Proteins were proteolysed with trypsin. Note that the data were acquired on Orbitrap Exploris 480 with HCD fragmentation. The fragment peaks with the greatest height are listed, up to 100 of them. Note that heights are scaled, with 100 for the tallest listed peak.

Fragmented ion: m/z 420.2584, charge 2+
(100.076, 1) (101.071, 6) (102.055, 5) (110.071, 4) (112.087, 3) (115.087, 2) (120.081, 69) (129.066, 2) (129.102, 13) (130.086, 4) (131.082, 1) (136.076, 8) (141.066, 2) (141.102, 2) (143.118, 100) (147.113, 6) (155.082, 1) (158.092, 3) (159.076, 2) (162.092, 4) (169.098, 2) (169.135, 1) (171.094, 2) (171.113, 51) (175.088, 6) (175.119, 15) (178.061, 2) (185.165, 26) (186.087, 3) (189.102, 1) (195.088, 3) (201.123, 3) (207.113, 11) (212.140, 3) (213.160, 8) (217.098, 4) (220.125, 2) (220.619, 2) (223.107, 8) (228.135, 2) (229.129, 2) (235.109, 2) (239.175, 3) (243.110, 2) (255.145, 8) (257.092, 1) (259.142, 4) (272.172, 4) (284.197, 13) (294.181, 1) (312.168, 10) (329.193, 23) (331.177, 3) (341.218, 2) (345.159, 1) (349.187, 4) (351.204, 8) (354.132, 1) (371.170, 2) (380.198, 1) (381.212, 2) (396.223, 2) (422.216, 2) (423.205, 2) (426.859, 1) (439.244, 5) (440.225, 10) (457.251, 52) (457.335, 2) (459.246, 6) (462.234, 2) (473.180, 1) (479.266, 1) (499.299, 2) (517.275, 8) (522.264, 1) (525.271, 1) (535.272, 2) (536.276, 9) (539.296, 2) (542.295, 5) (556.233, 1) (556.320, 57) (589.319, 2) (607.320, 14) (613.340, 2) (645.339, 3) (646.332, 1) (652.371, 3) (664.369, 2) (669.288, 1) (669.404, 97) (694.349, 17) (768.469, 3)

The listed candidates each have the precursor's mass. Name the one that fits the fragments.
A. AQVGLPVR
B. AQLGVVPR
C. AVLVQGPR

C, sequence AVLVQGPR. The counts of b and y ions that match are 2 for A, 3 for B and 10 for C.

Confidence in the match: almost certain
Peak annotations: 101.071 Q immonium, 112.087 R-NH3 immonium, 143.118 a2, 155.082 int GP, 158.092 y1-NH3, 171.113 b2, 175.119 y1, 185.165 int VL-CO, 186.087 int QG, 213.160 int VL, 220.619 y4-NH3++, 228.135 int VQ, 229.129 y4++, 255.145 y2-NH3, 272.172 y2, 284.197 b3, 312.168 y3-NH3, 329.193 y3, 341.218 int LVQ, 439.244 y4-H2O, 440.225 y4-NH3, 457.251 y4, 539.296 y5-NH3, 556.320 y5, 652.371 y6-NH3, 669.404 y6, 768.469 y7